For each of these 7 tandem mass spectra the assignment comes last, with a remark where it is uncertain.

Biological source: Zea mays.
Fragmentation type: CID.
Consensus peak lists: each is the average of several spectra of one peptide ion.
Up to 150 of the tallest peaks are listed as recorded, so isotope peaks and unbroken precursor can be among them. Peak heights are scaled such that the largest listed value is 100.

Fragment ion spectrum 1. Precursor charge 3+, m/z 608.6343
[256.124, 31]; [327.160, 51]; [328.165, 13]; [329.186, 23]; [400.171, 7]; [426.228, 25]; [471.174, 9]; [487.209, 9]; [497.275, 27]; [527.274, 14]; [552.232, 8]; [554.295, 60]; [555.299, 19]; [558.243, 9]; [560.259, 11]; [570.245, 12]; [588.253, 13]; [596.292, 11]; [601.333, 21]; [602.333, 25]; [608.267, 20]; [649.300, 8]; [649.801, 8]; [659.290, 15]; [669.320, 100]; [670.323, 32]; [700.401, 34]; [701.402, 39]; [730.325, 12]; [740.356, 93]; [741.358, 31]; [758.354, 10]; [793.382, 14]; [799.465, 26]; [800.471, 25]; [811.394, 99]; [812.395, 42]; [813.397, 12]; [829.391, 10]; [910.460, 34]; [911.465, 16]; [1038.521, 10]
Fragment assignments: 329.186 = y3 | 497.275 = y5 | 554.295 = y6 | 669.320 = y7 | 740.356 = y8 | 811.394 = y9 | 910.460 = y10 | 1038.521 = y12 | 649.300 = y15^2 | 256.124 = b3 | 327.160 = b4 | 426.228 = b5 | 527.274 = b6 | 596.292 = b7-H2O | 328.165 = b4+i | 555.299 = y6+i | 649.801 = y15^2+i | 670.323 = y7+i | 741.358 = y8+i | 812.395 = y9+i | 813.397 = y9+2i | 911.465 = y10+i
Peptide: [+42.0106]-AAAAVTSN[+0.9840]GGAVAAN[+0.9840]GPAPGR
Confidence: firm
Runners-up: none
Stretches of unproven order: A1-A3, S7-G9, G10-A11, P17-A18, P19-R21

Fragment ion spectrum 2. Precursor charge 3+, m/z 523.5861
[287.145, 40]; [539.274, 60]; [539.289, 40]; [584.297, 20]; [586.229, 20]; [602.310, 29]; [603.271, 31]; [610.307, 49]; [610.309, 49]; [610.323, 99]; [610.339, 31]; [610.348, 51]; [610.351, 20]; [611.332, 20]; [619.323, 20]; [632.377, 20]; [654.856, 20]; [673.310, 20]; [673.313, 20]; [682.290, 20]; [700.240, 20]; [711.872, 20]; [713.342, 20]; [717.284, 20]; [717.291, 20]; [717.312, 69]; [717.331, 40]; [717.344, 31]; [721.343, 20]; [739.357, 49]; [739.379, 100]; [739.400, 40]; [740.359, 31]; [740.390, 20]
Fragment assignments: 539.289 = y4 | 610.323 = y5 | 739.357 = y6 | 287.145 = b3 | 717.312 = b7 | 721.343 = y6-H2O | 740.359 = y6+i
Peptide: ASQLSDDLEAYQTK
Confidence: good
Runners-up: none
Stretches of unproven order: A1-Q3, L4-D7, Y11-K14

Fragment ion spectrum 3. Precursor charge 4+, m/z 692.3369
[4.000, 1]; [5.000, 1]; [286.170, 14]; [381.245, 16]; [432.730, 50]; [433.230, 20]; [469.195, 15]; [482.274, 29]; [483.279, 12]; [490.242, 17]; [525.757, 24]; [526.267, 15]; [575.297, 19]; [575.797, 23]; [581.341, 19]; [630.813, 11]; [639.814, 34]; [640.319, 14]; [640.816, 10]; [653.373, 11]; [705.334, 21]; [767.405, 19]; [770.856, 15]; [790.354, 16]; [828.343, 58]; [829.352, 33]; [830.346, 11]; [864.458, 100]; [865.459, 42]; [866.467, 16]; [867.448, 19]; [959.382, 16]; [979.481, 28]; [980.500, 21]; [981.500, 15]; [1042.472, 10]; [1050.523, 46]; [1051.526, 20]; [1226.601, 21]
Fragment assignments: 482.274 = y4 | 581.341 = y5 | 767.405 = y7 | 864.458 = y8 | 432.730 = y8^2 | 979.481 = y9 | 490.242 = y9^2 | 1050.523 = y10 | 525.757 = y10^2 | 575.297 = y11^2 | 639.814 = y12^2 | 705.334 = y13^2 | 770.856 = y14^2 | 286.170 = b3 | 867.448 = b9 | 1226.601 = b12 | 630.813 = y12-H2O^2 | 381.245 = b4-H2O | 469.195 = int. PGQGE | 433.230 = y8^2+i | 483.279 = y4+i | 526.267 = y10^2+i | 575.797 = y11^2+i | 640.319 = y12^2+i | 640.816 = y12^2+2i | 865.459 = y8+i | 866.467 = y8+2i | 980.500 = y9+i | 981.500 = y9+2i | 1051.526 = y10+i
Peptide: AITLPGQGEIMDMMEVADPDAVHAVR
Confidence: good
Runners-up: none
Stretches of unproven order: A1-T3, L4-E9, I10-D12, D20-A21, H23-R26

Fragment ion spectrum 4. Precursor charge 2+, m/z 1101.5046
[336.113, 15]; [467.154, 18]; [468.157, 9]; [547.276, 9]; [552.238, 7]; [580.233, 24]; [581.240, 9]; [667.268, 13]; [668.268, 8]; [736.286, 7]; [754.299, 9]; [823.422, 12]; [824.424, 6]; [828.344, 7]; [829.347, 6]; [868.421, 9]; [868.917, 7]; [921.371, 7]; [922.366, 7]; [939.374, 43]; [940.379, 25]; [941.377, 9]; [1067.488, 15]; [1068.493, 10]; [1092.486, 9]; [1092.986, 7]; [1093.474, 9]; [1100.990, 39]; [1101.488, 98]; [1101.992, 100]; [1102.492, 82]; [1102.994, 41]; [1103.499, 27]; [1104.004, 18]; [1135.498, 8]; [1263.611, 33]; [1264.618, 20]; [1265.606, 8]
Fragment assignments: 547.276 = y5 | 823.422 = y7 | 1067.488 = y9 | 1263.611 = y11 | 868.421 = y16^2 | 336.113 = b3 | 467.154 = b4 | 580.233 = b5 | 667.268 = b6 | 754.299 = b7 | 939.374 = b9 | 1135.498 = b11 | 736.286 = b7-H2O | 921.371 = b9-H2O | 552.238 = a5 | 1092.486 = precursor-H2O^2 | 1101.488 = precursor^2 | 468.157 = b4+i | 581.240 = b5+i | 668.268 = b6+i | 824.424 = y7+i | 868.917 = y16^2+i | 922.366 = b9-H2O+i | 940.379 = b9+i | 941.377 = b9+2i | 1068.493 = y9+i | 1092.986 = precursor-H2O^2+i | 1093.474 = precursor-H2O^2+2i | 1101.992 = precursor^2+i | 1102.492 = precursor^2+2i | 1102.994 = precursor^2+3i | 1264.618 = y11+i | 1265.606 = y11+2i
Peptide: DGYMISSGQPVN[+0.9840]EYIDSAVR
Confidence: good
Runners-up: none
Stretches of unproven order: D1-Y3, G8-Q9, P10-V11, N12-E13, Y14-I15, D16-R20

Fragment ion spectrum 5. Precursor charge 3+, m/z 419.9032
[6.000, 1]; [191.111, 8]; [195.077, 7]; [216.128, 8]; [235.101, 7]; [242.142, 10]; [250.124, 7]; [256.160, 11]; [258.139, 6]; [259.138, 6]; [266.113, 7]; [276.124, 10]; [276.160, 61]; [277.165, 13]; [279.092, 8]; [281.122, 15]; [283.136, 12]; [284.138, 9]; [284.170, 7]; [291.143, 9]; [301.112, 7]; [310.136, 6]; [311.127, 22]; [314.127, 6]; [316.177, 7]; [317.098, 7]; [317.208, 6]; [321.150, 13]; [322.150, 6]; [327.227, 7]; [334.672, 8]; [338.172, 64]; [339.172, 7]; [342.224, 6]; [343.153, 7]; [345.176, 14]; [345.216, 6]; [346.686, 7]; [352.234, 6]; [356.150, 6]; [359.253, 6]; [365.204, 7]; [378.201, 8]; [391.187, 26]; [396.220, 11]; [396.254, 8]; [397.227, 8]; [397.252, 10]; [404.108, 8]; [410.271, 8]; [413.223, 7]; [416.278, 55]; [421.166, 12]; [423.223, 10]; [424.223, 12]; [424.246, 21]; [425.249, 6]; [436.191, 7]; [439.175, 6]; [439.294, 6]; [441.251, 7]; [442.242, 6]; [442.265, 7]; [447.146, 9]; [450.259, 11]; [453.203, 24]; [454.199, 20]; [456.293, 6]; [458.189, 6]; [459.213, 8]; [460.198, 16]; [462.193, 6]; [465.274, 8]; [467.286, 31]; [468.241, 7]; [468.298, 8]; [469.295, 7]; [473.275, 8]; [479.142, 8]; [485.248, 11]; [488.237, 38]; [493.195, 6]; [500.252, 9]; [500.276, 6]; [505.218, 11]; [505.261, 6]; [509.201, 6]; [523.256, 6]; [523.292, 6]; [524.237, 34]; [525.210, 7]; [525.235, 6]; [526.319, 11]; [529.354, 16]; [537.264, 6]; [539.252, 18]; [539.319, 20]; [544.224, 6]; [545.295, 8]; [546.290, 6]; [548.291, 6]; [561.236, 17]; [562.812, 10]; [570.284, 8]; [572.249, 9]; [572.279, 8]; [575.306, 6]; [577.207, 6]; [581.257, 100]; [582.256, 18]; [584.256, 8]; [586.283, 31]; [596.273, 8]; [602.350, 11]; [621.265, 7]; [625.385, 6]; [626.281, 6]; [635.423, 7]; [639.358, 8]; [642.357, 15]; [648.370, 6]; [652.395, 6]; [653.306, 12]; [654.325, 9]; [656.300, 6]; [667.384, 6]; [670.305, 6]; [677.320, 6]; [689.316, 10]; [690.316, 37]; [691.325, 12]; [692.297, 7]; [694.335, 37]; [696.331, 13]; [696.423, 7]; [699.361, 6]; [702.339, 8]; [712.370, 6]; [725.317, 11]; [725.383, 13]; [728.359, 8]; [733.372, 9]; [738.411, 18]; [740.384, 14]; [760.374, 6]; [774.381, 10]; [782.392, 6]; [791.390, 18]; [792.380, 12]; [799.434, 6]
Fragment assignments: 338.172 = y2 | 453.203 = y3 | 524.237 = y4 | 581.257 = y5 | 291.143 = y5^2 | 694.335 = y6 | 791.390 = y7 | 396.220 = y11^3 | 467.286 = b5 | 321.150 = y2-NH3 | 436.191 = y3-NH3 | 677.320 = y6-NH3 | 774.381 = y7-NH3 | 450.259 = b5-NH3 | 439.294 = a5 | 242.142 = int. LGA | 396.254 = int. KPAV | 322.150 = y2-NH3+i | 339.172 = y2+i | 468.298 = b5+i | 525.235 = y4+i | 582.256 = y5+i | 792.380 = y7+i
Peptide: AKPAVPLGAN[+0.9840]YR
Confidence: firm
Runners-up: none
Stretches of unproven order: K2-V5, Y11-R12

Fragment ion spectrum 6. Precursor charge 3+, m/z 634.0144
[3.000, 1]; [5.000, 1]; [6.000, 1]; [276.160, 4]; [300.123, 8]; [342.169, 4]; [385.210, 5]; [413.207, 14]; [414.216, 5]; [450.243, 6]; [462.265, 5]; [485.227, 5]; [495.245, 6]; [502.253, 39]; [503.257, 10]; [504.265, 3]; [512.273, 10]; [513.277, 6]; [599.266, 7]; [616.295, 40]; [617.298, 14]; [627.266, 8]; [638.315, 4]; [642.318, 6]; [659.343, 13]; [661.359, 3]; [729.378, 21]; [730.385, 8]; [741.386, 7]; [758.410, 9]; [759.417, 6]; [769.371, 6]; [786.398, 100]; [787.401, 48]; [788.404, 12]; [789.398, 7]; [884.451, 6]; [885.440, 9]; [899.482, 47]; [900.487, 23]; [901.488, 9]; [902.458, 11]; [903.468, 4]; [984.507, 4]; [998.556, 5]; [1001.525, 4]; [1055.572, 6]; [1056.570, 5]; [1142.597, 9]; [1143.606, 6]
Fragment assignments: 276.160 = y2 | 502.253 = y4 | 616.295 = y5 | 729.378 = y6 | 786.398 = y7 | 899.482 = y8 | 450.243 = y8^2 | 998.556 = y9 | 1055.572 = y10 | 1142.597 = y11 | 300.123 = b3 | 413.207 = b4 | 512.273 = b5 | 659.343 = b6 | 758.410 = b7 | 902.458 = b9 | 1001.525 = b10 | 485.227 = y4-NH3 | 599.266 = y5-NH3 | 769.371 = y7-NH3 | 495.245 = b5-NH3 | 642.318 = b6-NH3 | 741.386 = b7-NH3 | 884.451 = b9-H2O | 885.440 = b9-NH3 | 984.507 = b10-NH3 | 385.210 = a4 | 342.169 = int. NNL | 414.216 = b4+i | 503.257 = y4+i | 504.265 = y4+2i | 513.277 = b5+i | 617.298 = y5+i | 730.385 = y6+i | 759.417 = b7+i | 787.401 = y7+i | 788.404 = y7+2i | 789.398 = y7+3i | 900.487 = y8+i | 901.488 = y8+2i | 903.468 = b9+i | 1056.570 = y10+i | 1143.606 = y11+i
Peptide: ANNLVFVSGVLGLNPETR
Confidence: firm
Runners-up: none
Stretches of unproven order: A1-N3, P15-E16, T17-R18

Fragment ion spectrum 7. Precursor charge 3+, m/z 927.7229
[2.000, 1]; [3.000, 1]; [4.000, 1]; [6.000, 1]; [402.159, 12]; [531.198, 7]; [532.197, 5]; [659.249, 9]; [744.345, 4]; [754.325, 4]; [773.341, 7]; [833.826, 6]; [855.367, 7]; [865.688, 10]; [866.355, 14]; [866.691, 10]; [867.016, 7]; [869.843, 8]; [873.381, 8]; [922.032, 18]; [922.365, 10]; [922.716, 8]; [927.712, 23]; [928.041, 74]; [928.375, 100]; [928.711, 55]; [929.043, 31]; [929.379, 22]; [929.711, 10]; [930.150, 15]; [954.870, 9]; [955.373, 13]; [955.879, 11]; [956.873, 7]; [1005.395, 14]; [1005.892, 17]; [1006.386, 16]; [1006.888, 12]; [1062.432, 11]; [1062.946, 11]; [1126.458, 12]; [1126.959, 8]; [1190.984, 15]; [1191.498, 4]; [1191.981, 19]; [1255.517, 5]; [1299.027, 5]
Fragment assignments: 954.870 = y18^2 | 1005.395 = y19^2 | 865.688 = y25^3 | 402.159 = b5 | 531.198 = b6 | 659.249 = b7 | 873.381 = b9 | 754.325 = b8-H2O | 855.367 = b9-H2O | 922.032 = precursor-NH3^3 | 927.712 = precursor^3 | 532.197 = b6+i | 922.365 = precursor-NH3^3+i | 955.373 = y18^2+i | 955.879 = y18^2+2i | 1005.892 = y19^2+i | 1006.386 = y19^2+2i | 1006.888 = y19^2+3i
Peptide: DASGAEQLTGDAGC[+57.0215]SETHGVEENGFDK
Confidence: tentative
Runners-up: none